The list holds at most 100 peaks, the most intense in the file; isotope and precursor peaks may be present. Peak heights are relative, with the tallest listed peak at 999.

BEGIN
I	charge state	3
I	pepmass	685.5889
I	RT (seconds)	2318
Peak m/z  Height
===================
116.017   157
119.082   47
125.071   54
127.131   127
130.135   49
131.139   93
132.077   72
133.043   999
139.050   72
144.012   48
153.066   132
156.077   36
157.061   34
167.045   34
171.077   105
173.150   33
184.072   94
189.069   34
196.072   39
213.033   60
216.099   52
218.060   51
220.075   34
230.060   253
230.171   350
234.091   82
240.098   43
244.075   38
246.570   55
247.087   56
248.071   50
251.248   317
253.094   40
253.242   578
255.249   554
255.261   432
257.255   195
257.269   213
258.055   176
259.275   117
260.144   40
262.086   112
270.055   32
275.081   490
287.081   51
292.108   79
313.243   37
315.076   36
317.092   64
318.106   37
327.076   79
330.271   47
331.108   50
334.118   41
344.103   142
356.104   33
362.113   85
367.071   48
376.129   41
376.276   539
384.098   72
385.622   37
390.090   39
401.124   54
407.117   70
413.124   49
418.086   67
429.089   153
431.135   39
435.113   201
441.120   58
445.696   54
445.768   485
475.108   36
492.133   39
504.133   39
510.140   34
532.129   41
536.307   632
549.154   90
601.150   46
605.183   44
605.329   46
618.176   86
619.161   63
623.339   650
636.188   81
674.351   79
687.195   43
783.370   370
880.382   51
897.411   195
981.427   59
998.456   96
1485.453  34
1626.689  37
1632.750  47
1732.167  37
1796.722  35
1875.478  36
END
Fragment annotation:
m/z 127.13: reporter
m/z 130.14: reporter
m/z 131.14: reporter
m/z 133.04: a1
m/z 216.10: int(TN)
m/z 218.06: int(C[Carbamidomethyl]G)
m/z 220.08: int(SC[Carbamidomethyl]-CO)
m/z 230.06: int(SC[Carbamidomethyl]-H2O)
m/z 230.17: tag ion
m/z 234.09: int(C[Carbamidomethyl]T-CO)
m/z 244.08: int(C[Carbamidomethyl]T-H2O)
m/z 247.09: a2
m/z 248.07: int(SC[Carbamidomethyl])
m/z 258.06: b2-NH3
m/z 260.14: y2-NH3++
m/z 262.09: int(C[Carbamidomethyl]T)
m/z 275.08: b2
m/z 344.10: int(NC[Carbamidomethyl]S-H2O)
m/z 362.11: int(NC[Carbamidomethyl]S)
m/z 376.13: int(C[Carbamidomethyl]TN)
m/z 376.28: y1
m/z 407.12: a3
m/z 418.09: b3-NH3
m/z 435.11: b3
m/z 475.11: b4-NH3
m/z 492.13: b4
m/z 532.13: b5-NH3
m/z 536.31: y2
m/z 549.15: b5
m/z 605.33: y3-H2O
m/z 618.18: b6-H2O
m/z 619.16: b6-NH3
m/z 623.34: y3
m/z 636.19: b6
m/z 783.37: y4
m/z 880.38: y5-NH3
m/z 897.41: y5
m/z 981.43: y6-NH3
m/z 998.46: y6
Peptide call: C[Carbamidomethyl]NC[Carbamidomethyl]GGSC[Carbamidomethyl]TC[Carbamidomethyl]TNC[Carbamidomethyl]SC[Carbamidomethyl]K[TMT6plex] - secure
Formula: C70[13C]4H124N25[15N]O30S6
Share of listed intensity explained: 54%
Species: Cyprinodon variegatus
Measured neutral mass: 2053.745 Da

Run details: Sample species: Cyprinodon variegatus. Recorded for this sample: run type: fraction series; material: liver; sex: male; TMT mix: 5 ethinyl estradiol 100 ng/L pools and 5 solvent control (DMSO) pools; time: 7 days exposure. Protease for the digest: trypsin. Which instrument? LTQ Orbitrap Elite.